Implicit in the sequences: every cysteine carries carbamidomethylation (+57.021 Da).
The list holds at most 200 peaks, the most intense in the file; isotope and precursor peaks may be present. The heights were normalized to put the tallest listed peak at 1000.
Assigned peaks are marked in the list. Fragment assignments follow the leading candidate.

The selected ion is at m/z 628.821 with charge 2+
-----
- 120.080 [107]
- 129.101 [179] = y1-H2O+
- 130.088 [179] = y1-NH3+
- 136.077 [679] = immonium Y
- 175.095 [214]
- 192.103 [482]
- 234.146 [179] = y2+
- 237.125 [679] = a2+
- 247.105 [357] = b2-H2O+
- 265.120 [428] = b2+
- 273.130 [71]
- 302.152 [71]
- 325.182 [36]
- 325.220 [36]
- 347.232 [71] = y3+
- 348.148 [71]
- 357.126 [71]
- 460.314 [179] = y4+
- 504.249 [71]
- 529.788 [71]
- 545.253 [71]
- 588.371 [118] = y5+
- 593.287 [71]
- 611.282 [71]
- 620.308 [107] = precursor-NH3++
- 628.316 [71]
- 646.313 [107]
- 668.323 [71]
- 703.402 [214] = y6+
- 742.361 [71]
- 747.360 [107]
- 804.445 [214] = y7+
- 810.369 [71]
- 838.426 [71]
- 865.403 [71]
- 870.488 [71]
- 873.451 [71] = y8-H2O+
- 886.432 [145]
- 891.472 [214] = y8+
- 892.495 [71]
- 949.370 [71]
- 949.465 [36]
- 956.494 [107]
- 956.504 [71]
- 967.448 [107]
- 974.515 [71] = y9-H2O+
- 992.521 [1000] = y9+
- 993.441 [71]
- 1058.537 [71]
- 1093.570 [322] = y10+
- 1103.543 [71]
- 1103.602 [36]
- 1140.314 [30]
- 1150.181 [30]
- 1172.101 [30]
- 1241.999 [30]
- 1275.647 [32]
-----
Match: YTTSTDQLLSK 99%
Modified residues: none
Chemical formula: C54H89N13O21
Share of listed intensity explained: 62%
From protein: Uncharacterized protein LOC101513851 (LOC101513851, A0A1S3DYR8)
Protein's organism: Cicer arietinum
Order taken from the database: S10-K11

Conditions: The material is from Cicer arietinum. Enzymatic digestion was performed using trypsin. Source instrument: TripleTOF 6600.